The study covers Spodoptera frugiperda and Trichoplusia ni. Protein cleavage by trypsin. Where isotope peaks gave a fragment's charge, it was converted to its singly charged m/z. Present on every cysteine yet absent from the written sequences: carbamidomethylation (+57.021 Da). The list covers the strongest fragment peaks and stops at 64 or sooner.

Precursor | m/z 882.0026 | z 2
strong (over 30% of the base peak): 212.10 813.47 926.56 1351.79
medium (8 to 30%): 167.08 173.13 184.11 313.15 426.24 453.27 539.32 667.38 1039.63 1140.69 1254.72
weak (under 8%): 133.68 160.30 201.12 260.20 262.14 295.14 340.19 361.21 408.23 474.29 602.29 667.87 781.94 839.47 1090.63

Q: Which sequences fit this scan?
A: SLPNPNTLLPLELVDK - 99%

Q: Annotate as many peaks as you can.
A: a2 at 173.13, internal PN-CO at 184.11, b2 at 201.12, internal PN at 212.10, y2 at 262.14, internal PNT-H2O at 295.14, internal PNT at 313.15, internal PLE at 340.19, y3 at 361.21, internal PNTL at 426.24, internal LPLE at 453.27, y4 at 474.29, internal PNTLL at 539.32, y14++ at 781.94, y7 at 813.47, y8 at 926.56, y10 at 1140.69, y11 at 1254.72, y12 at 1351.79

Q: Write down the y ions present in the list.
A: y2, y3, y4, y7, y8, y10, y11, y12 and y14.